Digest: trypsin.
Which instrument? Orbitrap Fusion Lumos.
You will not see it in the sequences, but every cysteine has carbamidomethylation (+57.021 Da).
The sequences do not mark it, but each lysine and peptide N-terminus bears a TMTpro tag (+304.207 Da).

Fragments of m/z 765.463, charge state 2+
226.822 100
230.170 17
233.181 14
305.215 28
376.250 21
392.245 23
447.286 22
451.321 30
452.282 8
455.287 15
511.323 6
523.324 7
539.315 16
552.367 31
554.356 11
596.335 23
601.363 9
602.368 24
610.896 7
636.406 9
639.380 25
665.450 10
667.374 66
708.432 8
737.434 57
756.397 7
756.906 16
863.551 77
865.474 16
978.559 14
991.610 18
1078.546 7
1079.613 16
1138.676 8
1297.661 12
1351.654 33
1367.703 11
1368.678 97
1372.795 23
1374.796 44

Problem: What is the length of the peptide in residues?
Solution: Residue count: 9.

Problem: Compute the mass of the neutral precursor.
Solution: The expression (m/z − 1.00728) × 2 evaluates to 1528.911 Da.

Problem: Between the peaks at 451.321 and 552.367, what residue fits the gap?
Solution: A difference of 101.046 is observed; it matches threonine (T), residue mass 101.048.

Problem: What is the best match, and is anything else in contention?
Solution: SFGAPTITK, probability 99%

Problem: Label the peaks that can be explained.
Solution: cleaved tag 305.215, b1+ 392.245, y1+ 451.321, a2+ 511.323, b2+ 539.315, y2+ 552.367, b3+ 596.335, a4+ 639.380, y3+ 665.450, b4+ 667.374, y5+ 863.551, b6+ 865.474, b7+ 978.559, y7+ 991.610, b8+ 1079.613, y8+ 1138.676

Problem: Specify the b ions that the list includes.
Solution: b1, b2, b3, b4, b6, b7 and b8.